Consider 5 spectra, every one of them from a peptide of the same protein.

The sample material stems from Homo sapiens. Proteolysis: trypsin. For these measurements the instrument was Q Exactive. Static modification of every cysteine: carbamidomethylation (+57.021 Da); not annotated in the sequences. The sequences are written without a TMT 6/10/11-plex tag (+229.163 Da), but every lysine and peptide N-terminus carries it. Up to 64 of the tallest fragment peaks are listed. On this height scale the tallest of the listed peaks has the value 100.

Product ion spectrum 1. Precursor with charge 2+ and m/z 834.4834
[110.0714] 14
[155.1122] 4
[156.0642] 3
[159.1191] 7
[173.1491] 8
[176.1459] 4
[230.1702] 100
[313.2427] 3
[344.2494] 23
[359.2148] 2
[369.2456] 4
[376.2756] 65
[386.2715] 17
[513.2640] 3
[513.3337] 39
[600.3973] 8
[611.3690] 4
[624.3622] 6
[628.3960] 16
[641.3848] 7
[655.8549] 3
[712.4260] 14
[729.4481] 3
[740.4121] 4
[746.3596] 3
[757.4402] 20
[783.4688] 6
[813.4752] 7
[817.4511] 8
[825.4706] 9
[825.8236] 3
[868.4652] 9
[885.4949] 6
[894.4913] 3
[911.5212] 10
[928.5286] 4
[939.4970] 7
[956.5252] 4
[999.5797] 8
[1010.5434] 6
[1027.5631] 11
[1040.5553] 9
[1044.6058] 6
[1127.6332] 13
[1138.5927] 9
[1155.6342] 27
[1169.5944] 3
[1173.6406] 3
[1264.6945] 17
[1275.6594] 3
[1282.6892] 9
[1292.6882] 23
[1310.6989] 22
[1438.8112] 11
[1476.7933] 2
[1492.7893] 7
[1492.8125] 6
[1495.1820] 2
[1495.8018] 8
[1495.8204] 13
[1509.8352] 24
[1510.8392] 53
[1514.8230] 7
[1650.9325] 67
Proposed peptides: {"RLEEQAAQHK": "99%"}
Explained peaks:
110.0714  H immonium
230.1702  tag ion
376.2756  y1+
386.2715  b1+
513.3337  y2+
600.3973  a3+
611.3690  b3-NH3+
624.3622  y3-NH3+
628.3960  b3+
641.3848  y3+
712.4260  y4+
740.4121  b4-NH3+
757.4402  b4+
783.4688  y5+
825.4706  precursor-H2O++
868.4652  b5-NH3+
885.4949  b5+
894.4913  y6-NH3+
911.5212  y6+
939.4970  b6-NH3+
956.5252  b6+
999.5797  a7+
1010.5434  b7-NH3+
1027.5631  b7+
1040.5553  y7+
1127.6332  a8+
1138.5927  b8-NH3+
1155.6342  b8+
1169.5944  y8+
1264.6945  y9-H2O+
1275.6594  b9-NH3+
1282.6892  y9+
1292.6882  b9+

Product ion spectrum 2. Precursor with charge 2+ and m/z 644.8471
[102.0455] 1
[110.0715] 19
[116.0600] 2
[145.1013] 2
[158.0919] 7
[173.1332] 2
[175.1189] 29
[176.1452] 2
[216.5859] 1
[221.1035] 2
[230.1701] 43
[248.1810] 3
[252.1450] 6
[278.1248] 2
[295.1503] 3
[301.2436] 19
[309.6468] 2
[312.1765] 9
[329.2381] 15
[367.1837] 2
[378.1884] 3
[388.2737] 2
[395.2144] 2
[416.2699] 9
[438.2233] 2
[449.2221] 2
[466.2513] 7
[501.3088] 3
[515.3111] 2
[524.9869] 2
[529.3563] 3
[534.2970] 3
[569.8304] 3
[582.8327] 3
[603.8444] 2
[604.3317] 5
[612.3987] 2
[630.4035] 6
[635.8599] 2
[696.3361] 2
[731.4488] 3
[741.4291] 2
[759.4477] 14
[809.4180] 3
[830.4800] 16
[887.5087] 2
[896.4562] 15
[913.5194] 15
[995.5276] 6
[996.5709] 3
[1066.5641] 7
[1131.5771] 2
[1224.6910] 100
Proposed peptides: {"VSITEAM(+15.99)HR": "99%"}
Explained peaks:
110.0715  H immonium
158.0919  y1-NH3+
175.1189  y1+
230.1701  tag ion
295.1503  y2-NH3+
301.2436  a1+
312.1765  y2+
329.2381  b1+
388.2737  a2+
395.2144  y3-CH4SO+
416.2699  b2+
466.2513  y4-CH4SO+
529.3563  b3+
612.3987  b4-H2O+
630.4035  b4+
731.4488  a5+
741.4291  b5-H2O+
759.4477  b5+
830.4800  b6+
896.4562  y8-CH4SO+
913.5194  b7-CH4SO+

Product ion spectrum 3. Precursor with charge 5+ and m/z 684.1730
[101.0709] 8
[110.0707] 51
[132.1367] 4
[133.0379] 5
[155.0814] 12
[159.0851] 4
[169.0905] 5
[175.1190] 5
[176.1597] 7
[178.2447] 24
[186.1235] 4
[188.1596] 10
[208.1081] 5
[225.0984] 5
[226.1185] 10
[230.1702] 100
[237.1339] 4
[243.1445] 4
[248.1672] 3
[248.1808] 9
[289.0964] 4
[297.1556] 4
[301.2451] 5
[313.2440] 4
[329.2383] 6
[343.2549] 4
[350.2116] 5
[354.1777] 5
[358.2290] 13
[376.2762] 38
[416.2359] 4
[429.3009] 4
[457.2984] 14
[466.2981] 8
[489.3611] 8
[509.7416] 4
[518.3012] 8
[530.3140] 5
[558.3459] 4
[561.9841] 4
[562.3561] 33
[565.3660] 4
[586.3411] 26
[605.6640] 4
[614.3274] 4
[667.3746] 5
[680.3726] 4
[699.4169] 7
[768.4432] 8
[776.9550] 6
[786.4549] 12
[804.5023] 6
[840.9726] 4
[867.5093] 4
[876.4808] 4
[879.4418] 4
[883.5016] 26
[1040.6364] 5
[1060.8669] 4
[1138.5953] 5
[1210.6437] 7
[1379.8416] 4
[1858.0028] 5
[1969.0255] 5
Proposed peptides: {"QVEVTVHKGDECQLVGPAQPSHWK": "99%"}
Explained peaks:
101.0709  Q immonium
110.0707  H immonium
155.0814  int. GP
225.0984  int. SH
226.1185  int. QP
230.1702  tag ion
237.1339  int. VH
289.0964  int. CQ
297.1556  int. PAQ
350.2116  y3++
354.1777  int. GPAQ
358.2290  b1+
376.2762  y1+
429.3009  a2+
457.2984  b2+
530.3140  int. KGD
558.3459  a3+
562.3561  y2+
586.3411  b3+
614.3274  b12+++
667.3746  int. HKGD
699.4169  y3+
768.4432  b5-H2O+
786.4549  b5+
840.9726  b11++
867.5093  b6-H2O+
883.5016  y5+
1379.8416  b8+
1969.0255  b13+

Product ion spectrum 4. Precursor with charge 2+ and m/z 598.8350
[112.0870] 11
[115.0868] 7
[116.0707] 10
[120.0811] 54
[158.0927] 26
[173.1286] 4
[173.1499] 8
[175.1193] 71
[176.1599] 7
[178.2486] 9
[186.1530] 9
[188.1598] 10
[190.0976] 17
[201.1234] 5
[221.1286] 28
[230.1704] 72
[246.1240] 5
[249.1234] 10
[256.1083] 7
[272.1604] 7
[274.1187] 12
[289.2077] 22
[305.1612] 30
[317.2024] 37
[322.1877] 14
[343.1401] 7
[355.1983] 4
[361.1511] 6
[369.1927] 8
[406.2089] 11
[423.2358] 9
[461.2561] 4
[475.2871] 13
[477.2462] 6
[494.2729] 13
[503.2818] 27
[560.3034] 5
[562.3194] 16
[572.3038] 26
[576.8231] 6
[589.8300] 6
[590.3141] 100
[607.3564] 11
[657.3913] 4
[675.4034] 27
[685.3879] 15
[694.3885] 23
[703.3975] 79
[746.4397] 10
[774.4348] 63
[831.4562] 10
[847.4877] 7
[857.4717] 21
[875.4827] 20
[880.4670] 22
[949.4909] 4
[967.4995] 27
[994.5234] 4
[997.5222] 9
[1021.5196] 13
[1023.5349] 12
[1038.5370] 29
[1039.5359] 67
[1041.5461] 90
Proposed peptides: {"SWSLATFR": "99%"}
Explained peaks:
112.0870  R-NH3 immonium
120.0811  F immonium
158.0927  y1-NH3+
173.1286  int. SL-CO
175.1193  y1+
201.1234  int. SL
221.1286  int. TF-CO
230.1704  tag ion
246.1240  int. WS-CO
249.1234  int. TF
256.1083  int. WS-H2O
272.1604  int. SLA
274.1187  int. WS
289.2077  a1+
305.1612  y2-NH3+
317.2024  b1+
322.1877  y2+
406.2089  y3-NH3+
423.2358  y3+
475.2871  a2+
477.2462  y4-NH3+
494.2729  y4+
503.2818  b2+
562.3194  a3+
572.3038  b3-H2O+
589.8300  precursor-H2O++
590.3141  b3+
607.3564  y5+
675.4034  a4+
685.3879  b4-H2O+
694.3885  y6+
703.3975  b4+
746.4397  a5+
774.4348  b5+
847.4877  a6+
857.4717  b6-H2O+
875.4827  b6+
880.4670  y7+

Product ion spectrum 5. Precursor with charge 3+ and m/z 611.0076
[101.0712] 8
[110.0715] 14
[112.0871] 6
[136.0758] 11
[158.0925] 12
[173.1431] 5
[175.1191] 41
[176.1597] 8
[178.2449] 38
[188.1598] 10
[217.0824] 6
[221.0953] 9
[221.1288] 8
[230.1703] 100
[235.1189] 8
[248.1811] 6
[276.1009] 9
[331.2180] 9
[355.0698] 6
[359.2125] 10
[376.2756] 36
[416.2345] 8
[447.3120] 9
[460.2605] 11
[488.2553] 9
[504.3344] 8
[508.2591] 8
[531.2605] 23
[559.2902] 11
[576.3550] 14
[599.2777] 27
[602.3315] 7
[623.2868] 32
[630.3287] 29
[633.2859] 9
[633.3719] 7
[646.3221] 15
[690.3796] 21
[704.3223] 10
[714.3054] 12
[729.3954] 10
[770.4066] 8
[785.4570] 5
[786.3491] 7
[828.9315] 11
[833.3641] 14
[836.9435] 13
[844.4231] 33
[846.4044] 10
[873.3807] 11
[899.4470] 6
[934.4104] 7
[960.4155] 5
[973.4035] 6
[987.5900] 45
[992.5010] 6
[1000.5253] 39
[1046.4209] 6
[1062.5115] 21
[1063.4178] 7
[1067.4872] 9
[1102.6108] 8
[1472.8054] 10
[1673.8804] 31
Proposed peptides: {"EEAAVDAQQQKR": "99%"}
Explained peaks:
101.0712  Q immonium
112.0871  R-NH3 immonium
158.0925  y1-NH3+
175.1191  y1+
230.1703  tag ion
331.2180  a1+
359.2125  b1+
460.2605  a2+
488.2553  b2+
559.2902  b3+
602.3315  a4+
630.3287  b4+
729.3954  b5+
844.4231  b6+
987.5900  y6+
1102.6108  y7+
1472.8054  y11+

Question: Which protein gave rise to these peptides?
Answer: Plectin (PLEC, Q15149).